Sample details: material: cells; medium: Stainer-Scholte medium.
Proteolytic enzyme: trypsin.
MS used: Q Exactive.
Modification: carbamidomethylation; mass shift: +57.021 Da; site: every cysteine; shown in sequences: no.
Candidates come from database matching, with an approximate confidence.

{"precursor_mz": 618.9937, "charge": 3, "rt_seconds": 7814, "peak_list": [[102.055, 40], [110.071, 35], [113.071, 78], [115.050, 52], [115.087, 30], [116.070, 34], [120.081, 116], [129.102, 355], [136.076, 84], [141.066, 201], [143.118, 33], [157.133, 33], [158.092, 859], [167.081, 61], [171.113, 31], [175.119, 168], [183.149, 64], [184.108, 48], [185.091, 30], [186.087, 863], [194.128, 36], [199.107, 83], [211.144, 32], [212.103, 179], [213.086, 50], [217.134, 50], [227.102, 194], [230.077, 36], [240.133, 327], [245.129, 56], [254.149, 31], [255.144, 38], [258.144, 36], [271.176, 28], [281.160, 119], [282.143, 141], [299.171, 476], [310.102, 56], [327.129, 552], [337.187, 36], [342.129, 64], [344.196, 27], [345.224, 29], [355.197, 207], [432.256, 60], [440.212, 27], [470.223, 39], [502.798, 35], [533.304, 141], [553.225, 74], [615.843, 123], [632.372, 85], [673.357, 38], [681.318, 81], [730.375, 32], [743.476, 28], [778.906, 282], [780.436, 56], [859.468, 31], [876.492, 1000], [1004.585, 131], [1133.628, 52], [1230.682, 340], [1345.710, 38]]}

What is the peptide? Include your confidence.
NAIPNDPEKPFVTSGIR
Probability correct: 0.99
Could also be: none found

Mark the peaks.
102.055: immonium E | 120.081: immonium F | 143.118: internal-GI-CO | 158.092: a2 | 171.113: internal-GI | 175.119: y1 | 183.149: internal-IP-CO | 184.108: internal-PN-CO | 185.091: internal-DP-CO | 186.087: b2 | 199.107: internal-PE-CO | 211.144: internal-IP | 212.103: internal-PN | 213.086: internal-DP | 217.134: internal-PF-CO | 227.102: internal-PE | 230.077: internal-ND | 240.133: internal-EK-H2O | 245.129: internal-PF | 258.144: internal-EK | 271.176: a3 | 281.160: b3-H2O | 282.143: b3-NH3 | 299.171: b3 | 327.129: internal-PND | 337.187: internal-PEK-H2O | 342.129: internal-DPE | 344.196: internal-PFV | 345.224: y3 | 355.197: internal-PEK | 432.256: y4 | 440.212: internal-IPND | 470.223: internal-DPEK | 502.798: y9^2 | 533.304: y5 | 553.225: internal-PNDPE | 615.843: y11^2 | 632.372: y6 | 673.357: y12^2 | 681.318: internal-PNDPEK | 730.375: y13^2 | 778.906: y14^2 | 859.468: y8-NH3 | 876.492: y8 | 1004.585: y9 | 1133.628: y10 | 1230.682: y11 | 1345.710: y12

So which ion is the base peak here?
At m/z 876.492: y8, corresponding to the last 8 residues (PFVTSGIR), charge 1+.

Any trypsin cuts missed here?
It has none.